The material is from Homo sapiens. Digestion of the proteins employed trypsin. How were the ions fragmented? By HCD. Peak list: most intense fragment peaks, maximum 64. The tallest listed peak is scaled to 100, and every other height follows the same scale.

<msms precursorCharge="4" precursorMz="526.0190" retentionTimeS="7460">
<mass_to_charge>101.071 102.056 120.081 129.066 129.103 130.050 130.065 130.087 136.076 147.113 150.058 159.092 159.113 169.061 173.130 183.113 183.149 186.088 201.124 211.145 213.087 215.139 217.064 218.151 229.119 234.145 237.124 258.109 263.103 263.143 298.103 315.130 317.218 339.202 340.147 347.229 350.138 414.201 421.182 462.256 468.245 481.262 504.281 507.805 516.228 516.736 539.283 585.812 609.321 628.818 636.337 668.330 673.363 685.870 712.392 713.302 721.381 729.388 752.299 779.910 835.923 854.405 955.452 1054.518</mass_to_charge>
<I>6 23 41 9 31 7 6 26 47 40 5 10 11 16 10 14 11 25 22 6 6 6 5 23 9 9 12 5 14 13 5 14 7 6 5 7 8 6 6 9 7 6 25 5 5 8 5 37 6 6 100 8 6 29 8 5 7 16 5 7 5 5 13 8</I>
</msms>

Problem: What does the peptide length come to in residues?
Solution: Residue count: 18.

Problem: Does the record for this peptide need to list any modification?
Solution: The answer is no.

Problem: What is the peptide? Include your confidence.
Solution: GQEVETSVTYYRLEEVAK
Confidence: 99%

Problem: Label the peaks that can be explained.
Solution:
mz,ion
101.07,imm. Q
102.06,imm. E
129.10,y1-H2O
130.09,y1-NH3
136.08,imm. Y
147.11,y1
159.11,y3++
169.06,b2-NH3
186.09,b2
201.12,y2-NH3
218.15,y2
229.12,int EV
258.11,int QE
298.10,b3-NH3
315.13,b3
317.22,y3
414.20,b4
504.28,y8++
585.81,y9++
636.34,y10++
685.87,y11++
729.39,y12++
779.91,y13++
835.92,y14-NH3++

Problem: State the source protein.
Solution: Cytochrome b5 type B (CYB5B, O43169), residues 17 to 34.